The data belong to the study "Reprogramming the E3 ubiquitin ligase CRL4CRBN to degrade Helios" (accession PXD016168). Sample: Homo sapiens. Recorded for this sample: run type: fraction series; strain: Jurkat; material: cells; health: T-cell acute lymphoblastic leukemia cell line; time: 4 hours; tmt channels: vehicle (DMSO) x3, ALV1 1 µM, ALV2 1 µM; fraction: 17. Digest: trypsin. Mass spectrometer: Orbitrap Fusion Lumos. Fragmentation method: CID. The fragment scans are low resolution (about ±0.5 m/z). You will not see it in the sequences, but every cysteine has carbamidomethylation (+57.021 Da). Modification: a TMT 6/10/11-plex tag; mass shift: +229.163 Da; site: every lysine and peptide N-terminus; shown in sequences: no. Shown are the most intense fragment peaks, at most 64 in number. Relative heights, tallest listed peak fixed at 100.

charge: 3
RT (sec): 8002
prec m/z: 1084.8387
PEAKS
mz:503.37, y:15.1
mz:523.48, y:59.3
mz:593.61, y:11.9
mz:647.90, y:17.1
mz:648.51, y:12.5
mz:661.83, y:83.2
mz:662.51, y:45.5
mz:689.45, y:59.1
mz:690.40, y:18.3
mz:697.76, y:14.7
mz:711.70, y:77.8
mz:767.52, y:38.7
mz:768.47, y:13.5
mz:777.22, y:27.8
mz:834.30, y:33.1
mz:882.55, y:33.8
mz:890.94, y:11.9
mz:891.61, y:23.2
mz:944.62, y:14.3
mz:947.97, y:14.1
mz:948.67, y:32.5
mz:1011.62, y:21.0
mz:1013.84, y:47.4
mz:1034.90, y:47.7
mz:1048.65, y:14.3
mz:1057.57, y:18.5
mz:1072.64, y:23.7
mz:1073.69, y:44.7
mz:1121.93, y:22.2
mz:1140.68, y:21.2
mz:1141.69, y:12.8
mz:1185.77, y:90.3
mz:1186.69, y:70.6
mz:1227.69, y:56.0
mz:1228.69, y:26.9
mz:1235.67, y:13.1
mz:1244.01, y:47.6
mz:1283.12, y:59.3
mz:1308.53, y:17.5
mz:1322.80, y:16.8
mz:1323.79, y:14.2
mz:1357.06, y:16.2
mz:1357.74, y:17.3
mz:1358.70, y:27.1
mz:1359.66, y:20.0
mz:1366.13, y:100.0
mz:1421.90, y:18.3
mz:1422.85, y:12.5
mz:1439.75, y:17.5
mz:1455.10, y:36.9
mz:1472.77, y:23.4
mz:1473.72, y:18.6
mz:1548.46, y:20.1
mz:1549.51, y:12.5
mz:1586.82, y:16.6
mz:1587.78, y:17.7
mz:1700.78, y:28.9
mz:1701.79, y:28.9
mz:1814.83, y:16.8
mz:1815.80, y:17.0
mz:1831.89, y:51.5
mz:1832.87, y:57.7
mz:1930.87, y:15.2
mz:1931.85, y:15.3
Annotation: 503.37 b3, 523.48 y2, 593.61 b9^2, 661.83 b10^2, 689.45 b4, 690.40 b4 isotope, 711.70 b11^2, 767.52 y4, 777.22 b12^2, 834.30 b13^2, 882.55 y5, 890.94 b14^2, 944.62 b7, 947.97 b15^2, 1011.62 y6, 1013.84 b16^2, 1034.90 y15^2, 1072.64 b8, 1121.93 b18^2, 1140.68 y7, 1141.69 y7 isotope, 1185.77 b9, 1186.69 b9 isotope, 1227.69 y8, 1228.69 y8 isotope, 1244.01 b20^2, 1308.53 b21^2, 1322.80 b10, 1323.79 b10 isotope, 1358.70 y9, 1359.66 y9 isotope, 1421.90 b11, 1422.85 b11 isotope, 1455.10 y23^2, 1472.77 y10, 1473.72 y10 isotope, 1586.82 y11, 1587.78 y11 isotope, 1700.78 y12, 1701.79 y12 isotope, 1814.83 y13-17, 1815.80 y13-17 isotope, 1831.89 y13, 1832.87 y13 isotope, 1930.87 y14, 1931.85 y14 isotope
Putative IDs:
1. DGTWPSAQLHVMNNNMSEEDEDFK | near certain
Chemical formula: C133[13C]8H212N34[15N]2O48S2
Calculated monoisotopic mass: 3251.4905 Da
Matched intensity: 75%
Bonds covered: 19 of 23
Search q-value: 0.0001
Protein's organism: Homo sapiens
Order not fixed by the main ion series: G2-T3, P5-A7, F23-K24